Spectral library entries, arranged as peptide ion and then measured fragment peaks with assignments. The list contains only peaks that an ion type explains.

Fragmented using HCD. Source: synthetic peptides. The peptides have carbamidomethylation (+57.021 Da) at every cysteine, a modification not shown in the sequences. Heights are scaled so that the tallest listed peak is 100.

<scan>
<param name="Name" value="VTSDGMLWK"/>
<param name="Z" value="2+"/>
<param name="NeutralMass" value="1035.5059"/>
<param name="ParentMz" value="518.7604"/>
<mzs>129.102 130.086 147.113 159.092 161.092 171.077 173.129 183.113 189.069 189.087 201.123 260.088 272.175 300.171 302.153 304.095 315.181 316.167 333.192 361.135 391.129 446.276 488.235 577.313 634.339 749.365 836.397 919.439 937.446</mzs>
<intensities>17 13 29 26 8 5 95 18 6 5 46 28 10 13 11 17 8 14 100 5 24 33 7 5 36 18 51 4 31</intensities>
<annotation>"y1-H2O" "y1-NH3" "y1" "W immonium" "internal-TS-CO" "internal-TS-H2O" "a2" "b2-H2O" "internal-GM" "internal-TS" "b2" "internal-SDG" "internal-LW-CO" "internal-LW" "internal-GML" "internal-DGM" "y2-H2O" "y2-NH3" "y2" "internal-TSDG" "internal-SDGM" "y3" "internal-GMLW" "y4" "y5" "y6" "y7" "y8-H2O" "y8"</annotation>
</scan>
Est. probability: 99%

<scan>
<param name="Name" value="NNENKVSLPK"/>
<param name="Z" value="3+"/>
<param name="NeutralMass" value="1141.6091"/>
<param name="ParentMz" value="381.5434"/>
<mzs>129.102 130.087 147.113 173.128 201.123 212.067 216.098 226.083 226.155 227.138 229.093 243.145 244.094 244.165 336.227 341.107 357.250 358.135 384.735 393.247 444.282 448.764 543.350</mzs>
<intensities>30 5 15 5 2 5 2 2 17 2 3 3 3 100 3 2 8 2 3 4 29 5 11</intensities>
<annotation>"y1-H2O" "y1-NH3" "y1" "internal-SL-CO" "internal-SL" "b2-NH3" "internal-NE-CO" "internal-NE-H2O" "y2-H2O" "y2-NH3" "b2" "internal-NK" "internal-NE" "y2" "y6 2+" "b3-NH3" "y3" "b3" "y7-NH3 2+" "y7 2+" "y4" "y8-H2O 2+" "y5"</annotation>
</scan>
Est. probability: 99%

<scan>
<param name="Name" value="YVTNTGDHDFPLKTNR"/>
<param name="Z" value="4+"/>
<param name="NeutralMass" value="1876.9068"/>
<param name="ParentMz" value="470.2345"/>
<mzs>110.071 120.081 136.076 173.128 175.119 183.149 201.122 211.144 216.098 235.144 263.139 364.724 390.209 438.260 465.732 465.983 467.569 505.583 518.306 539.265 564.307 572.289 621.814 650.325 691.843 692.345 700.849 728.448 757.870 808.400 875.510</mzs>
<intensities>7 13 100 10 5 7 7 6 18 81 12 12 16 22 6 8 15 13 16 55 17 11 7 32 7 7 54 13 27 10 5</intensities>
<annotation>"H immonium" "F immonium" "Y immonium" "internal-VT-CO" "y1" "internal-PL-CO" "internal-VT" "internal-PL" "internal-TN" "a2" "b2" "y6 2+" "y3" "y7 2+" "precursor-H2O 4+" "precursor-H2O 4+ 13C" "y12 3+" "y13 3+" "y4" "y14 3+" "y9 2+" "y15 3+" "y10 2+" "y11 2+" "y12-H2O 2+" "y12-H2O 2+ 13C" "y12 2+" "y6" "y13 2+" "y14 2+" "y7"</annotation>
</scan>
Est. probability: 99%

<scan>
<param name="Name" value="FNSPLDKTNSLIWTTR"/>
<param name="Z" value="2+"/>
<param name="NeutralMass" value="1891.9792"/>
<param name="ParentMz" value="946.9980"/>
<mzs>120.081 157.096 159.091 175.119 183.149 185.091 202.082 211.144 234.122 244.130 245.092 262.118 276.166 280.165 298.176 326.170 331.139 349.150 360.185 377.214 413.202 454.263 546.263 555.311 563.295 610.342 667.859 676.378 763.913 764.413 772.927 789.467 807.441 816.440 873.462 876.493 903.462 938.484 973.507 990.537 1073.574 1074.566 1091.583 1202.661 1219.680 1334.706 1447.784 1544.839</mzs>
<intensities>32 10 6 27 21 9 6 11 5 15 11 48 14 12 10 46 10 18 6 24 23 19 6 6 57 16 11 29 6 16 43 15 7 21 9 32 7 16 6 48 6 7 100 9 60 53 20 29</intensities>
<annotation>"F immonium" "internal-SP-CO" "W immonium" "y1" "internal-PL-CO" "internal-SP" "internal-NS" "internal-PL" "a2" "internal-DK" "b2-NH3" "b2" "y2" "internal-SPL-H2O" "internal-SPL" "internal-PLD" "b3-H2O" "b3" "y3-NH3" "y3" "internal-SPLD" "internal-PLDK" "y4-NH3" "internal-PLDKT" "y4" "y10 2+" "y11 2+" "y5" "y13-H2O 2+" "y13-NH3 2+" "y13 2+" "y6" "y14-H2O 2+" "y14 2+" "y15 2+" "y7" "b8" "precursor-NH3 2+" "y8-NH3" "y8" "y9-H2O" "y9-NH3" "y9" "y10-NH3" "y10" "y11" "y12" "y13"</annotation>
</scan>
Est. probability: 99%

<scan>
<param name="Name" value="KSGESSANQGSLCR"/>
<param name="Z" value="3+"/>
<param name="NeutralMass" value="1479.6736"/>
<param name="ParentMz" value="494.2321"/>
<mzs>101.071 175.119 186.087 224.620 274.104 315.147 318.123 335.150 351.672 381.174 402.196 445.205 448.234 471.219 489.226 535.267 558.253 574.276 576.260 592.284 629.288 647.301 703.318 720.344 744.318 761.340 817.369 834.384</mzs>
<intensities>7 15 6 6 4 6 8 37 13 9 5 5 39 7 7 37 24 5 26 100 13 37 19 16 6 20 6 5</intensities>
<annotation>"Q immonium" "y1" "internal-AN" "y3 2+" "internal-SGE" "b7-H2O 2+" "y2-NH3" "y2" "y6-H2O 2+" "b8 2+" "b4" "b9 2+" "y3" "b5-H2O" "b5" "y4" "b6-H2O" "y5-H2O" "b6" "y5" "b7-H2O" "b7" "y6-NH3" "y6" "b8-NH3" "b8" "y7-NH3" "y7"</annotation>
</scan>
Est. probability: 99%

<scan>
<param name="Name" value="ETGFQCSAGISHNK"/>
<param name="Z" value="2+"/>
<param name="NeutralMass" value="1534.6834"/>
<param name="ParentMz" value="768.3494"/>
<mzs>120.080 203.101 231.097 261.156 270.109 288.118 398.214 407.189 417.176 434.205 435.179 485.246 542.249 542.749 545.231 551.257 563.246 624.787 638.332 644.793 653.307 655.354 703.817 705.260 726.393 759.342 813.420 920.367 938.368 956.425 973.450 1084.475 1101.515 1248.569 1305.581</mzs>
<intensities>10 4 5 15 4 5 8 8 10 4 4 31 5 7 7 5 4 8 4 4 26 21 11 6 13 100 26 3 3 7 44 8 20 4 7</intensities>
<annotation>"F immonium" "a2" "b2" "y2" "b3-H2O" "b3" "y3" "a4" "b4-H2O" "internal-TGFQ" "b4" "y4" "y10-H2O 2+" "y10-NH3 2+" "b5-H2O" "y10 2+" "b5" "y11 2+" "y6-NH3" "y12-NH3 2+" "y12 2+" "y6" "y13 2+" "b6-H2O" "y7" "precursor-H2O 2+" "y8" "b9-H2O" "b9" "y9-NH3" "y9" "y10-NH3" "y10" "y11" "y12"</annotation>
</scan>
Est. probability: 99%